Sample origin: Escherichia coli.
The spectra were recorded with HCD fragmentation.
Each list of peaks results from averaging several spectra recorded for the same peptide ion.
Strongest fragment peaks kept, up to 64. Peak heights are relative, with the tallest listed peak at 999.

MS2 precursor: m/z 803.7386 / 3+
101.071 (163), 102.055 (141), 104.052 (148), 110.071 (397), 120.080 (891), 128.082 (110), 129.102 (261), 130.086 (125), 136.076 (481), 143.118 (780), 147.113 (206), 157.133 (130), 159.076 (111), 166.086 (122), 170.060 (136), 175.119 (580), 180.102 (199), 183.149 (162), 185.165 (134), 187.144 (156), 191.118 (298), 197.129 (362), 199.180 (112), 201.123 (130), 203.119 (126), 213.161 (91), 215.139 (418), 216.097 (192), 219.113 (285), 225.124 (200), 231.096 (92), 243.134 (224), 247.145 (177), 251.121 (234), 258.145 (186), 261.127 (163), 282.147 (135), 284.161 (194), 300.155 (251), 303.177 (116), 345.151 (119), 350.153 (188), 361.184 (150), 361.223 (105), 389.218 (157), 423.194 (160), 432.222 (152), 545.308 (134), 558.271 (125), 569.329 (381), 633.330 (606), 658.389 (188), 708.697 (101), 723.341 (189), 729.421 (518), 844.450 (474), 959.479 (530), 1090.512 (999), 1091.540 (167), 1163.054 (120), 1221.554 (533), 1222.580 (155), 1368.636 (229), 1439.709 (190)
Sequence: RTLESGRAVAFMMDDALLAGER - 99%
Molecular formula: C101H169N31O33S2
Protein match: Glutamate/aspartate import solute-binding protein (gltI, P37902)
Taxon: Escherichia coli
Residues the ladder does not order: R1-A10, G20-E21
Fragment matches: 175.12 y1; 361.18 y3; 432.22 y4; 545.31 y5; 658.39 y6; 729.42 y7; 844.45 y8; 959.48 y9; 1090.51 y10; 1221.55 y11; 1368.64 y12; 300.16 DAL internal; 350.15 AFM internal; 389.22 AVAF internal; 102.06 E immonium; 104.05 M immonium; 120.08 F immonium